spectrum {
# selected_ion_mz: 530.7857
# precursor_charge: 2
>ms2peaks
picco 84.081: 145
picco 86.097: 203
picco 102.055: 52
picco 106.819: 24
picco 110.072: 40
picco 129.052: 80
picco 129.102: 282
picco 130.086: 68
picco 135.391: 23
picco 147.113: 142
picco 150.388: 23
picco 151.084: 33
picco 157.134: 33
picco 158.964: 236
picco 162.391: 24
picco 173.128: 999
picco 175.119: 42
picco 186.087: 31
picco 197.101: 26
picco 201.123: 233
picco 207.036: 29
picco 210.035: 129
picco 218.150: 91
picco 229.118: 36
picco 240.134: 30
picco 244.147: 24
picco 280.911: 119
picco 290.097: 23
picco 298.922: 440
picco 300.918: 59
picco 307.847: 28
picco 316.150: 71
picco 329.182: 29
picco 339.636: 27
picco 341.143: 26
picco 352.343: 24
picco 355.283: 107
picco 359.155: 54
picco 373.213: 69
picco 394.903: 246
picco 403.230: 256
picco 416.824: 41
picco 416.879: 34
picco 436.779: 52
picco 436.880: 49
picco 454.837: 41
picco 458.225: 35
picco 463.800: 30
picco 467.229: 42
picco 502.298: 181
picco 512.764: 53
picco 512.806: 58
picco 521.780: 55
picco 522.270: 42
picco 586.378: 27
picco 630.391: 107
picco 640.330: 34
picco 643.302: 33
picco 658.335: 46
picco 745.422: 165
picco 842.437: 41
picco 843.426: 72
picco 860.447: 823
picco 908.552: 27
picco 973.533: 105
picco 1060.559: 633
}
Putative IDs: {"SLDDKVGQAK": "99%"}
PTMs: none
Formula: C44H77N13O17
Mass error: +0.8 ppm
Intensity explained: 68%
Bonds covered: 8 of 9
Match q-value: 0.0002
Organism: Nitrososphaera viennensis
Order not fixed by the main ion series: G7-Q8
Peaks accounted for:
mz,ion
173.13,a2+
860.45,y8+
1060.56,precursor+
129.10,y1-H2O+
403.23,y4+
201.12,b2+
86.10,imm. L/I
502.30,y5+
745.42,y7+
84.08,imm. K-NH3
147.11,y1+
630.39,y6+
973.53,y9+
218.15,y2+
843.43,b8+
316.15,b3+
373.21,y7++
130.09,y1-NH3+
521.78,precursor-H2O++
359.16,internal DDK
658.34,b6+
522.27,precursor-NH3++
842.44,y8-H2O+
229.12,internal LD
458.23,internal DDKV
640.33,b6-H2O+
186.09,internal GQ
329.18,y3-NH3+

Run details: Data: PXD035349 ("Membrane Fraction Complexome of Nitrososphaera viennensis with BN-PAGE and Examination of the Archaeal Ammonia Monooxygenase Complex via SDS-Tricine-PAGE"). The sample under study is from Nitrososphaera viennensis EN76. The sample: strain: EN76; material: membrane fraction; medium: freshwater medium with ammonium chloride and pyruvate; setting: continuous bioreactor culture; extract: n-dodecyl-beta-D-maltoside solubilised membrane proteins, gel bands. Proteolysis was carried out with trypsin. The instrument used was Q Exactive HF. The software merged each recognised isotope cluster into one peak at charge 1.